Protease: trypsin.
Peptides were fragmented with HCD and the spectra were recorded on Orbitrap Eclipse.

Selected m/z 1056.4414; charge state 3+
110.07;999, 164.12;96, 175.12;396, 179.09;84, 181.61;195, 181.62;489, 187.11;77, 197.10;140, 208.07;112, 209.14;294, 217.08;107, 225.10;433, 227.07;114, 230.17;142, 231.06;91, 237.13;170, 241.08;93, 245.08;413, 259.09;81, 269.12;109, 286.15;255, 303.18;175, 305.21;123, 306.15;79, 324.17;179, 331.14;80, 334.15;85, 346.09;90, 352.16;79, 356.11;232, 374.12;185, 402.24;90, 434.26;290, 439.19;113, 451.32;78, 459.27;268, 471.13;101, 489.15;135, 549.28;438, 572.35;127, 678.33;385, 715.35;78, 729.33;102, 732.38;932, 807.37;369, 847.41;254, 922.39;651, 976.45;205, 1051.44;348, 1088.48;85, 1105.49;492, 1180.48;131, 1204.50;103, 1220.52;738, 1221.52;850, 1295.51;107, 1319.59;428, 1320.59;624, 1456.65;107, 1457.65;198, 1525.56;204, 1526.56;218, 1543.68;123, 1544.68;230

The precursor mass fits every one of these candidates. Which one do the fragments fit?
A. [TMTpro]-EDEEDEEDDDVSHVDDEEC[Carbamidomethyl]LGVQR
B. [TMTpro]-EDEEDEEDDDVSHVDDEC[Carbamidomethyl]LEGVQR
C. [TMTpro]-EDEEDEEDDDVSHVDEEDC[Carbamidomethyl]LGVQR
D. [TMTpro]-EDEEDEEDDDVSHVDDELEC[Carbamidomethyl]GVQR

[TMTpro]-EDEEDEEDDDVSHVDEEDC[Carbamidomethyl]LGVQR, option C. b and y ions matched to peaks: 20 for A, 18 for B, 22 for C and 18 for D.

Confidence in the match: confident
Interpreted peaks:
175.12 y1
303.18 y2
402.24 y3
459.27 y4
572.35 y5
732.38 y6
847.41 y7
976.45 y8
1105.49 y9
1220.52 y10
1319.59 y11
1456.65 y12
1543.68 y13
434.26 b1
549.28 b2
678.33 b3
807.37 b4
922.39 b5
1051.44 b6
1180.48 b7
1295.51 b8
1525.56 b10
286.15 y2-17
715.35 y6-17
187.11 VS internal
197.10 SH-28 internal
209.14 HV-28 internal
217.08 DE-28 internal
225.10 SH internal
227.07 DE-18 internal
231.06 DD internal
237.13 HV internal
241.08 EE-18 internal
245.08 DE internal
259.09 EE internal
306.15 VSH-18 internal
324.17 VSH internal
331.14 C[Carbamidomethyl]LG internal
346.09 DDD internal
352.16 HVD internal
356.11 DEE-18 internal
374.12 DEE internal
439.19 DVSH internal
489.15 DEED internal
110.07 immonium H
305.21 tag ion
1221.52 y10 13C
1320.59 y11 13C
1526.56 b10 13C